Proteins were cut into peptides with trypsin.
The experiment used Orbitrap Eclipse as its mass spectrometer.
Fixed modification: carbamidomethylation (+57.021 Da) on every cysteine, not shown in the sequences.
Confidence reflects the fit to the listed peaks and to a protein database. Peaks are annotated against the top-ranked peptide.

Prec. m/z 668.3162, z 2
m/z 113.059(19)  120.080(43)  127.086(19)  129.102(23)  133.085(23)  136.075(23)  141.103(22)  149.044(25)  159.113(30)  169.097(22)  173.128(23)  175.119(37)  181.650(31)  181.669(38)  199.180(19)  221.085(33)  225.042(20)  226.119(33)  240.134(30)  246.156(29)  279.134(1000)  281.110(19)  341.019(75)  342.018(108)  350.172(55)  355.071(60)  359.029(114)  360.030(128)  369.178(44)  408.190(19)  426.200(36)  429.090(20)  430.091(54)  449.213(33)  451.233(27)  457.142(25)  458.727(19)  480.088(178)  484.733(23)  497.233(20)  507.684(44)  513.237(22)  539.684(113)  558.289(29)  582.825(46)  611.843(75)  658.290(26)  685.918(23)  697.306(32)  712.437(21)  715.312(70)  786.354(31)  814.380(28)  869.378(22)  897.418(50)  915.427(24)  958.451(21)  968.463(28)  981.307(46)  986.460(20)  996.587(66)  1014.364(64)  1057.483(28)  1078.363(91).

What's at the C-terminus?
Tyrosine, i.e. Y.

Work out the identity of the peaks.
a2 (127.086), Imm-Y (136.075), int PA-CO (141.103), int PA (169.097), b3 (226.119), int PAA (240.134), y2 (279.134), y3 (350.172), int PAAE (369.178), b5-H2O (408.190), b5 (426.200), b6 (513.237), b8-H2O (697.306), b8 (715.312), b9 (814.380), b10-H2O (897.418), b10 (915.427), b11-H2O (968.463), b11 (986.460)

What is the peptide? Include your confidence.
GPAAESMAVTAAPY
Chance of being right: 0.99

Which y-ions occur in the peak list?
y2 and y3.

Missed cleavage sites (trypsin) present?
No missed sites.

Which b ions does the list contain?
b3, b5, b6, b8, b9, b10 and b11.